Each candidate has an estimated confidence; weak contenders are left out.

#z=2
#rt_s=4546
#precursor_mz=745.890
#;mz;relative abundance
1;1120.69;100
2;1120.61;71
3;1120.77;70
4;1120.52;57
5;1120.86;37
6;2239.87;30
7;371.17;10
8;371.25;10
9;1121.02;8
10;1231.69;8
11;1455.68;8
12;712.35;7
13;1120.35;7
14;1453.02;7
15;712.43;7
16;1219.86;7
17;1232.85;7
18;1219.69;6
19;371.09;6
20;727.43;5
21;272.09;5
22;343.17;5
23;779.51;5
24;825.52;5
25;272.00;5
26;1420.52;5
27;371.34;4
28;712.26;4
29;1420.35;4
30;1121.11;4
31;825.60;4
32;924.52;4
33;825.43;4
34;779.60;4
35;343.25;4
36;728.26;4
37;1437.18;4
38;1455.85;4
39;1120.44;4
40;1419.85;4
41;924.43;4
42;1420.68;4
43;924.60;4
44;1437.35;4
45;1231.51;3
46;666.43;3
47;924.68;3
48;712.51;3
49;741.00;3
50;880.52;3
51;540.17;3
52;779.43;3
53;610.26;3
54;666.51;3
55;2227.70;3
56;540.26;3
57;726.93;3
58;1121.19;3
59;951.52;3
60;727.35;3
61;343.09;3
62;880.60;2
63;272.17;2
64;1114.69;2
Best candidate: GDVVPVVITAYDDK
Estimated confidence: very strong
Alternative assignments: none close
PTMs: none
Formula: C67H107N15O23
Calculated mass: 1489.7664 Da
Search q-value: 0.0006
Source protein: Large ribosomal subunit protein uL11 (rplK, P62437)
Neutral mass: 1489.765 Da
Peaks accounted for:
ion	m/z
y4	540.17
y6	712.35
y7	825.52
y8	924.52
y10	1120.69
y11	1219.86
b3	272.09
b4	371.17
b7	666.43
b8	779.51
b9	880.52
b10	951.52
b11	1114.69
a4	343.17

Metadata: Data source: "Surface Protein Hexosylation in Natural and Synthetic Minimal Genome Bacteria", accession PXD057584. Species in the dataset: Mycoplasmoides genitalium G37 and Mycoplasma mycoides subsp. capri str. GM12. Conditions of this sample: strain: JCVI-Syn3A; material: membrane-enriched cell fraction; genotype: synthetic minimal genome; medium: SP4 medium with 3 mg/mL maltose; time: stationary phase; extract: trypsin/Lys-C digest, C18 cleanup. Digest: trypsin. MS/MS acquired on LTQ Orbitrap Velos Pro. Fragment tolerance: 0.5 m/z.